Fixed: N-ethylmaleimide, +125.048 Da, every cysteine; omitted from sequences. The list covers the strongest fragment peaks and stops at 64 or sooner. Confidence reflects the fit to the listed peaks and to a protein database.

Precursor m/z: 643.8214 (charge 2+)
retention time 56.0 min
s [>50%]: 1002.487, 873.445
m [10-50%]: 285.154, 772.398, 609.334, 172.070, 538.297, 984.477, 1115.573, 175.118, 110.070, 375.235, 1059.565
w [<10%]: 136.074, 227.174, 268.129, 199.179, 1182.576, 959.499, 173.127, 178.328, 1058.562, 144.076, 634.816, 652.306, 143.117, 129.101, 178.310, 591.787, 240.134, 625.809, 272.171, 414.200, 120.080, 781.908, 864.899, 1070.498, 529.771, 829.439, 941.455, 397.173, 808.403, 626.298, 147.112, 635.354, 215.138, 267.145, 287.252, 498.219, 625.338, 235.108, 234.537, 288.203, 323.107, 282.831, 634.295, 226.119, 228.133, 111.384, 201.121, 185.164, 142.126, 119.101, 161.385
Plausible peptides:
  NGLETYAYSLR (very strong, 99%)
Molecular formula: C57H87N15O19
Precursor error: -1.6 ppm
Matched intensity: 68%
Cleavages seen: 9 of 10
Marked peaks: 136.074 = imm(Y), 144.076 = a2, 172.070 = b2, 173.127 = int. SL-CO, 175.118 = y1, 201.121 = int. SL, 235.108 = int. YA, 267.145 = b3-H2O, 268.129 = b3-NH3, 285.154 = b3, 288.203 = y2, 375.235 = y3, 397.173 = b4-NH3, 414.200 = b4, 498.219 = b5-NH3, 538.297 = y4, 609.334 = y5, 634.816 = prec-H2O²⁺, 772.398 = y6, 873.445 = y7, 984.477 = y8-H2O, 1002.487 = y8, 1115.573 = y9

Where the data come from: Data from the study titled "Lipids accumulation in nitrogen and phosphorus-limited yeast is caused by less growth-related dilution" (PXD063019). Species in the dataset: Yarrowia lipolytica and Rhodotorula toruloides. Proteins were subjected to digestion with trypsin. Method used for fragmentation: HCD.